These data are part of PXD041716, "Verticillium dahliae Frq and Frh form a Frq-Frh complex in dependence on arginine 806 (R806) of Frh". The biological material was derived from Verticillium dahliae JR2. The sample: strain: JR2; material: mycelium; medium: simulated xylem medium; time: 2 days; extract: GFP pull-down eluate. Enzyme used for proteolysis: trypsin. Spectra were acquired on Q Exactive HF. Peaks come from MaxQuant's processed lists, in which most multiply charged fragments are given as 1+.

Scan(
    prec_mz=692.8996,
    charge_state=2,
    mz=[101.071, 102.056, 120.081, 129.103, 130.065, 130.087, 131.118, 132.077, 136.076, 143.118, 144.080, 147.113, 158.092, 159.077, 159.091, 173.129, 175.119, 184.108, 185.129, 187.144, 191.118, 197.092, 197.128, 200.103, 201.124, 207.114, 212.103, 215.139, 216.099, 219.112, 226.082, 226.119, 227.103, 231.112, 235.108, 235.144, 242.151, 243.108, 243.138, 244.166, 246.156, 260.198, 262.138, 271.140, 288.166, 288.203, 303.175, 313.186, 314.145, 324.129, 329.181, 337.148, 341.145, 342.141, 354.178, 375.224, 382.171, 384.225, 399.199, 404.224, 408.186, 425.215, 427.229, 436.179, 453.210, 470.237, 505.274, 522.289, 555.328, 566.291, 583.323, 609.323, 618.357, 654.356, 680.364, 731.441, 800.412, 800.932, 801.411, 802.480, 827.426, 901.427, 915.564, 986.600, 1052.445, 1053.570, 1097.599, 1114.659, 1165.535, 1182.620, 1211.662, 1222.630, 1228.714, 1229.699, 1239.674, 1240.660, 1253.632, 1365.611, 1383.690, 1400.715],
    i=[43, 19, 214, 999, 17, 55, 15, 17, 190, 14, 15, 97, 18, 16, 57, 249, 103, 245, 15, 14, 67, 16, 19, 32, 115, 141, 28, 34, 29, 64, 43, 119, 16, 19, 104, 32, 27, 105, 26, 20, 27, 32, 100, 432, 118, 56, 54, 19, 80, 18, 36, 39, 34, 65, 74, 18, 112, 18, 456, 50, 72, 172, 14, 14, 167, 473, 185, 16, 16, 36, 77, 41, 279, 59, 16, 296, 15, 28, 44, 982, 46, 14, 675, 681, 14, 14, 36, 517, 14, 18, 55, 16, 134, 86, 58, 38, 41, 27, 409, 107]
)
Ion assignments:
  175.119 y1
  246.156 y2
  303.175 y3
  404.224 y4
  505.274 y5
  618.357 y6
  731.441 y7
  802.480 y8
  915.564 y9
  986.600 y10
  1114.659 y11
  271.140 b2
  399.199 b3
  470.237 b4
  583.323 b5
  654.356 b6
  158.092 y1-NH3
  382.171 b3-NH3
  453.210 b4-NH3
  566.291 b5-NH3
  129.103 a1
  555.328 a5
  159.077 int. TG
  185.129 int. AI
  187.144 int. LT-CO
  197.128 int. LT-H2O
  200.103 int. QA
  215.139 int. LT
  243.108 int. NQ
  313.186 int. QAI
  314.145 int. NQA
  384.225 int. QAIA
  427.229 int. NQAI
  101.071 Imm-Q
Match: (cam)-VNQAIALLTTGAR (0.65)
Observed mass: 1383.785 Da